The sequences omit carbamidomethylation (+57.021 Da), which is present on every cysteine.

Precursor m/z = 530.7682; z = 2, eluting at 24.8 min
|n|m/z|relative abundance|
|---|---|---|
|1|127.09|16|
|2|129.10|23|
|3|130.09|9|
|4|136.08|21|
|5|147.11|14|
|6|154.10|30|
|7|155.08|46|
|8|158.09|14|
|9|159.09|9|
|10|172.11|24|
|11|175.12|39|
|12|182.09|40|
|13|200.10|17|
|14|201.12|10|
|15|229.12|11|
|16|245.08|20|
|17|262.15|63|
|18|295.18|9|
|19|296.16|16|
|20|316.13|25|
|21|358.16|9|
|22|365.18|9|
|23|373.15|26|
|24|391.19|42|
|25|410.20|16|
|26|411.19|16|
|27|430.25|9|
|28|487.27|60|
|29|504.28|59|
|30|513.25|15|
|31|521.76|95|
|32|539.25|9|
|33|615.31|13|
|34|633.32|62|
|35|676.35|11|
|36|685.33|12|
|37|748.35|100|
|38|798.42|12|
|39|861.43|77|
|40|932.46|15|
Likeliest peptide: QALN[+0.9840]EIESR (confident, 99%)
Chemical formula: C43H73N13O18
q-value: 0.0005
Order not fixed by the main ion series: none
Explained peaks:
158.09,y1-NH3
172.11,a2
175.12,y1
182.09,b2-H2O
200.10,b2
201.12,internal LN[+0.9840]-CO
229.12,internal LN[+0.9840]
245.08,internal N[+0.9840]E
262.15,y2
295.18,b3-H2O
296.16,b3-NH3
358.16,internal LN[+0.9840]E
391.19,y3
410.20,b4-H2O
411.19,b4-NH3
504.28,y4
521.76,parent-H2O++
539.25,b5-H2O
615.31,y5-H2O
633.32,y5
748.35,y6
861.43,y7
932.46,y8

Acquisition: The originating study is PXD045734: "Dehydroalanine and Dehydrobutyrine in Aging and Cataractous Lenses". Organism: Homo sapiens. Experimental condition: material: lens fiber cells; extract: urea-insoluble fraction. Proteins were proteolysed with trypsin. Setup: Q Exactive, HCD.